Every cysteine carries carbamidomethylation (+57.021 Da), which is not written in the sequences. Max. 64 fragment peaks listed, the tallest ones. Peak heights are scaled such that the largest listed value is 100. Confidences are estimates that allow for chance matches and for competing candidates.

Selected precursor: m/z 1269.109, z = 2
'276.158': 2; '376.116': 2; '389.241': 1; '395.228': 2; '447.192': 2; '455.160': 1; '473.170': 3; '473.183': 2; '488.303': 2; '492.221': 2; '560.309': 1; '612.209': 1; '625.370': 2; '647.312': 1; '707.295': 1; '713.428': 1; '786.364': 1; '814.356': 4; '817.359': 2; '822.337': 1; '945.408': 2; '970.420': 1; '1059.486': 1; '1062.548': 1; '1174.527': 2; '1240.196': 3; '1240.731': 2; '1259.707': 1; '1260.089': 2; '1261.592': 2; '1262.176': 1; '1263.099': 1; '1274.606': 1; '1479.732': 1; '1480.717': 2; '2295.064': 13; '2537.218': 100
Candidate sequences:
1) LEPMEDVMIDVDDEFTGIVIEK - 90%
Modifications: none; Formula: C111H177N23O40S2; Monoisotopic mass: 2536.1965 Da; Matched intensity: 74%; Bond coverage: 7 of 21; Observed mass: 2536.203 Da
Interpreted peaks: 276.158 y2, 389.241 y3, 488.303 y4, 1479.732 y13, 2295.064 y20, 814.356 b7, 945.408 b8, 1260.089 parent-H2O^2, 2537.218 parent

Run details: Material from Caulobacter vibrioides NA1000 was analysed. Sample details: strain: NA1000; material: whole cells. Proteins were digested with trypsin. MS instrument: timsTOF Pro.